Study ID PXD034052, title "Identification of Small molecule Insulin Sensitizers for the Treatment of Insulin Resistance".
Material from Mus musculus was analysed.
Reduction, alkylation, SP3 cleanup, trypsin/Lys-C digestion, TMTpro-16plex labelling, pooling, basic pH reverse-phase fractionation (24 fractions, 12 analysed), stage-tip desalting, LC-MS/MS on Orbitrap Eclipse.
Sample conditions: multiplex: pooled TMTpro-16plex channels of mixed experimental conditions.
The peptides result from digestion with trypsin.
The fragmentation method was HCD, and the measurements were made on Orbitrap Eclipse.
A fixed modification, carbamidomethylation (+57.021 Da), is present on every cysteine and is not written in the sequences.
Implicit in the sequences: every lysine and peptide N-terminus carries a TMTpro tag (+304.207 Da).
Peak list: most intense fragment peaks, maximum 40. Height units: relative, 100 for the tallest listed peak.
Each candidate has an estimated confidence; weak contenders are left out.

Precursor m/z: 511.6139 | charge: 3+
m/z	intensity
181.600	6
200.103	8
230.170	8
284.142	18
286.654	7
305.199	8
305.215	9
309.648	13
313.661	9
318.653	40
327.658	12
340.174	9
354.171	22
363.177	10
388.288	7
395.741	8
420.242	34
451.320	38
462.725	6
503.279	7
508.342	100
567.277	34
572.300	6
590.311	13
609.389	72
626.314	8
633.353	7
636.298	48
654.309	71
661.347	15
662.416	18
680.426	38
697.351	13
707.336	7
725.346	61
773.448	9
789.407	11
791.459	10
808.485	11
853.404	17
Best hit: DM[+15.9949]SAQATGK
Probability correct: 0.99
Modified residues: oxidation on M2; Theoretical neutral mass: 1531.8161 Da; Precursor mass error: +2.4 ppm; Intensity explained: 78%; Protein's organism: Mus musculus
What each peak is:
200.103,internal AQ
305.199,y3(2+)
305.215,cleaved tag
395.741,y5-18(2+)
420.242,b1
451.320,y1
503.279,b2-64
508.342,y2
567.277,b2
590.311,b3-64
609.389,y3
626.314,a3
636.298,b3-18
654.309,b3
661.347,b4-64
662.416,y4-18
680.426,y4
697.351,a4
707.336,b4-18
725.346,b4
789.407,b5-64
791.459,y5-17
808.485,y5
853.404,b5